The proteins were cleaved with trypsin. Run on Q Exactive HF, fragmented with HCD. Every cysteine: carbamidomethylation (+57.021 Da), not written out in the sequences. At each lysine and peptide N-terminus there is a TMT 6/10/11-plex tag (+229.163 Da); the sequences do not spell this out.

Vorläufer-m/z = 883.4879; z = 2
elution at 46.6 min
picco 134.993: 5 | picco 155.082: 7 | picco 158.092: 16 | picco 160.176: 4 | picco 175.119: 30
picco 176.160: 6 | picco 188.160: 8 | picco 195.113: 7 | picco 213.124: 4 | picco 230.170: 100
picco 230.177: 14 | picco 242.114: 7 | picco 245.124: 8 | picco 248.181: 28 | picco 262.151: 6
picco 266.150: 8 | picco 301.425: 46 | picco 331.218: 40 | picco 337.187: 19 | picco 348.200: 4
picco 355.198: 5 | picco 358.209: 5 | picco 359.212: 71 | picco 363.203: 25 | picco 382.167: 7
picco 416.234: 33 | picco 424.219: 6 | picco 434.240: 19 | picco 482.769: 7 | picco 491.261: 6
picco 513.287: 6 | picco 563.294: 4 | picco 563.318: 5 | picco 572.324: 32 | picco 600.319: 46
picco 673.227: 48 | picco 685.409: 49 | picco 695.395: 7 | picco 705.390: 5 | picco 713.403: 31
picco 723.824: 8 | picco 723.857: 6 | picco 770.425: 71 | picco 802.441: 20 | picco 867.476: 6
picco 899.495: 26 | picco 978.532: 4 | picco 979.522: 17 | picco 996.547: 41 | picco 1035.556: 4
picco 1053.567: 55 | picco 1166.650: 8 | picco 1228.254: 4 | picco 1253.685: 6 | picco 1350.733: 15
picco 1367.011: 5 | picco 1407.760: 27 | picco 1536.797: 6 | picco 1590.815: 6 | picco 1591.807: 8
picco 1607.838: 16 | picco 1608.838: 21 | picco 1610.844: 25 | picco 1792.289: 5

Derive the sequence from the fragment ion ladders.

In neutral form, the 2+ precursor at m/z 883.4879 has a mass of 1764.961 Da.

y series from the C-terminal end, starting value H2O + H+ (19.018):
y1 175.119: +156.101 = R
y2 262.151: +87.032 = S
y? 563.318: +301.167 = a stretch of undetermined residues
y? 705.390: +142.072 = maybe A + A
y? 802.441: +97.051 = P
y? 899.495: +97.054 = P
y? 996.547: +97.052 = P
y? 1053.567: +57.020 = G
y? 1166.650: +113.083 = L/I
y? 1253.685: +87.035 = S
y? 1350.733: +97.048 = P
y? 1407.760: +57.027 = G
From the last y ion to the whole peptide (MH+): 358.21 = E with the terminal +229.16

b series from the N-terminal end, starting value H+ (1.007):
b1 359.212: +358.205 = E with the terminal +229.16
b2 416.234: +57.022 = G
b3 513.287: +97.053 = P
b4 600.319: +87.032 = S
b5 713.403: +113.084 = L/I
b6 770.425: +57.022 = G
b7 867.476: +97.051 = P

What the steps support is EGPSLGPPP[142.072][301.167]SR; they leave the rest open. I and L are not distinguished.

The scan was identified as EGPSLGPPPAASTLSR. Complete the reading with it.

AA weighs 142.074, for the gap of 142.072.
STL weighs 301.164, for the gap of 301.167.
Its calculated mass is 1764.957 Da, and the precursor gives 1764.961.

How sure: 99%
Peak annotations: y1 +R (175.119); y2 +S (262.151); y5 +STL (563.318); y7 +AA (705.390); y8 +P (802.441); y9 +P (899.495); y10 +P (996.547); y11 +G (1053.567); y12 +L (1166.650); y13 +S (1253.685); y14 +P (1350.733); y15 +G (1407.760); b1 +E (359.212); b2 +G (416.234); b3 +P (513.287); b4 +S (600.319); b5 +L (713.403); b6 +G (770.425); b7 +P (867.476); y1-NH3 (158.092); y2-NH3 (245.124); y3-NH3 (358.209); y10-H2O (978.532); y10-NH3 (979.522); y11-H2O (1035.556); b5-H2O (695.395); a1 (331.218); a4 (572.324); a5 (685.409); int(GP) (155.082); int(PP) (195.113); int(GPS) (242.114); int(PPA) (266.150); int(PPAA) (337.187); int(GPSL) (355.198); int(PPPA) (363.203); int(PPAAS) (424.219); int(PPPAA) (434.240); whole tag (230.170)